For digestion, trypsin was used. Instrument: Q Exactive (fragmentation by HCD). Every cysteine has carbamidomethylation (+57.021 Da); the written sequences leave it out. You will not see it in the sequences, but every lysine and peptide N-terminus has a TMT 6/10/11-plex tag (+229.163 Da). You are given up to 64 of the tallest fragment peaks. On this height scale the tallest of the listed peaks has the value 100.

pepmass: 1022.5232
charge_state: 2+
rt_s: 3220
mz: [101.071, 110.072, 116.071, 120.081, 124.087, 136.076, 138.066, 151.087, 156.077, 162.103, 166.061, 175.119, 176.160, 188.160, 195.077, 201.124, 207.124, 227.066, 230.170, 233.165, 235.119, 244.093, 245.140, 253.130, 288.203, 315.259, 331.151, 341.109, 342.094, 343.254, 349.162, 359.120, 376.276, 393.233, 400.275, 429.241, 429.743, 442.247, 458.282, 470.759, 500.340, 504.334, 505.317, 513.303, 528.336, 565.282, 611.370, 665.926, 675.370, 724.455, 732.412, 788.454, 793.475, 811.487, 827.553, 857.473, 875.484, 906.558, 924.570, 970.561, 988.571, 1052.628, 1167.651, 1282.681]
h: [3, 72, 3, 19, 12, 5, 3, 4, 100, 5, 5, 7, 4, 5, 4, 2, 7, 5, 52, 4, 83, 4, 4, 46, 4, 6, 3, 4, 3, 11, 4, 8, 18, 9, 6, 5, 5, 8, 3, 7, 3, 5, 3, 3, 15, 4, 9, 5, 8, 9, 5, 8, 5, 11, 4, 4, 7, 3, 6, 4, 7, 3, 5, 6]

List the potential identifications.
LGQM(+15.99)LSIQDDAFINPH
Probability: 0.99

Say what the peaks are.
[(101.07, "imm Q"), (110.07, "imm H"), (120.08, "imm F"), (138.07, "y1-H2O"), (156.08, "y1"), (201.12, "internal LS"), (230.17, "intact tag"), (235.12, "y2-H2O"), (244.09, "internal QD"), (253.13, "y2"), (315.26, "a1"), (343.25, "b1"), (349.16, "y3-H2O"), (359.12, "internal QDD"), (400.28, "b2"), (500.34, "a3"), (528.34, "b3"), (611.37, "b4-CH4SO"), (675.37, "b4"), (724.46, "b5-CH4SO"), (788.45, "b5"), (811.49, "b6-CH4SO"), (857.47, "b6-H2O"), (875.48, "b6"), (924.57, "b7-CH4SO"), (970.56, "b7-H2O"), (988.57, "b7"), (1052.63, "b8-CH4SO"), (1167.65, "b9-CH4SO"), (1282.68, "b10-CH4SO")]

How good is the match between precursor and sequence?
Expected m/z 1022.5222; deviation +1.0 ppm.

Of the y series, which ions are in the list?
y1 and y2.

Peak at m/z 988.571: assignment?
Peak m/z 988.571 -> b7: the first 7 residues (LGQMLSI), charge 1+.

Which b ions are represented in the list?
b1, b2, b3, b4, b5, b6 and b7.